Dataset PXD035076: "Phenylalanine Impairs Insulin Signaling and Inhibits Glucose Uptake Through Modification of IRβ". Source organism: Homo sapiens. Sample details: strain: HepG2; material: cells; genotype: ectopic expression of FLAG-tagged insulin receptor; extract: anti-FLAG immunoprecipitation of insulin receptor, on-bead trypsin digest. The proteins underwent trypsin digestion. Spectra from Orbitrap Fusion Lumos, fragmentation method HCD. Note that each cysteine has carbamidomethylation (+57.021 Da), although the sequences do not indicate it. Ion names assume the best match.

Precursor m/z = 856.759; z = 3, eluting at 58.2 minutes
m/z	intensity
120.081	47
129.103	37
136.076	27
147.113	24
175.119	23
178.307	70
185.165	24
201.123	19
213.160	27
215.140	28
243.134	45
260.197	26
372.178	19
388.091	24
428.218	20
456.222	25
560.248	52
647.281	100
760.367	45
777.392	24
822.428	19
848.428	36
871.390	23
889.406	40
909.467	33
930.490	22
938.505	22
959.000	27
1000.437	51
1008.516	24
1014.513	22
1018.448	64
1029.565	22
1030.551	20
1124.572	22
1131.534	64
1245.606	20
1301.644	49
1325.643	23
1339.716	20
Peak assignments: {"147.113": "y1", "260.197": "y2", "560.248": "y4", "647.281": "y5", "760.367": "y6", "889.406": "y7", "1018.448": "y8", "1131.534": "y9", "1301.644": "y11", "456.222": "b5", "129.103": "y1-H2O", "871.390": "y7-H2O", "1000.437": "y8-H2O", "201.123": "IS internal", "215.140": "EL-CO internal", "243.134": "EL internal", "372.178": "ELE internal", "388.091": "SGY(+79.97) internal", "136.076": "Imm-Y"}
Top hit: GGNNLAAELEANLGLIEEISGY(+79.97)LK
Reliability: very likely
Molecular formula: C109H179N28O41P | Intensity explained: 57% | Protein: Insulin receptor (INSR, P06213) | Residues: 373-396 | Organism: Homo sapiens | Precursor neutral mass: 2567.255 Da | Order not shown by the fragments: G1-L5, A6-L13, G14-L15, G21-Y22